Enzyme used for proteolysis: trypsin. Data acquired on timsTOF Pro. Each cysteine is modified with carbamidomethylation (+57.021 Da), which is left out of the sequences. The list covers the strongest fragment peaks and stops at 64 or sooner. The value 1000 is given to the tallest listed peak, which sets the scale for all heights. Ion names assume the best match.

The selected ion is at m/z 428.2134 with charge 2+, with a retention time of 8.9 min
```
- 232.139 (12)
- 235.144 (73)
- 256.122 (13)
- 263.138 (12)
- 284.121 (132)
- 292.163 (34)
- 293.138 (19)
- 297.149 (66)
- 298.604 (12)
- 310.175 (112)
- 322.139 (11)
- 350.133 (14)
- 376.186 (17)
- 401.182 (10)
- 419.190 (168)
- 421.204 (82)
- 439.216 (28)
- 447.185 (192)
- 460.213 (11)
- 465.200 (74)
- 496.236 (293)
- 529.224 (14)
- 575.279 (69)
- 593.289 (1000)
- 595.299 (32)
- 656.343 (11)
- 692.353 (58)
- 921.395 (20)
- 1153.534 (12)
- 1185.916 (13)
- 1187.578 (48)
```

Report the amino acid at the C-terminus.
Lysine, K.

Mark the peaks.
310.18	y2
439.22	y3
496.24	y4
593.29	y5
297.15	y5^2+
692.35	y6
263.14	b2
292.16	y2-H2O
421.20	y3-H2O
575.28	y5-H2O
235.14	a2
284.12	internal-PGE
350.13	internal-GEY
447.19	internal-PGEY

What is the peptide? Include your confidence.
YVPGEYK
Confidence in the match: 99%

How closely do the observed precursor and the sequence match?
The calculated value is m/z 428.2160, and the resulting error is -6.0 ppm.

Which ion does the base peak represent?
That's y5 at m/z 593.289, in other words the last 5 residues (PGEYK), charge 1+.